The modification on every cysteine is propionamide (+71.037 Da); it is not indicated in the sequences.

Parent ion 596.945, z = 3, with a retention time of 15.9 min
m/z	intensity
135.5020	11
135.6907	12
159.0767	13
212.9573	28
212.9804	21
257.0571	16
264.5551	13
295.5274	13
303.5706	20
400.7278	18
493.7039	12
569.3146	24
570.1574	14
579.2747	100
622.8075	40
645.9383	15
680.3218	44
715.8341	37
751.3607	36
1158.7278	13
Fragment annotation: 400.7278: y8++, 622.8075: y13++, 680.3218: y14++, 715.8341: y15++, 751.3607: y16++, 159.0767: a2+
Sequences that fit: {"DATAADGGSQDAQAAAGRR": "90%"}
Share of listed intensity explained: 38%
Cleavages seen: 5 of 18
From protein: Malonyl-CoA-acyl carrier protein transacylase, mitochondrial (MCAT, E1BPG0)
Location: 136-154
Protein's organism: Bos taurus
Measured neutral mass: 1787.813 Da
Order taken from the database: D1-T3, G7-D11, A12-R19

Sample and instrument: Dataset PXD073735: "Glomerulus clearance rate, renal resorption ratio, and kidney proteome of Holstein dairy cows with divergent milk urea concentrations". The sample was sourced from Bos taurus. The sample: strain: German Holstein; material: kidney cortex and medulla; medium: total mixed ration, 15% crude protein. The digestion used trypsin. Recorded on Q Exactive HF.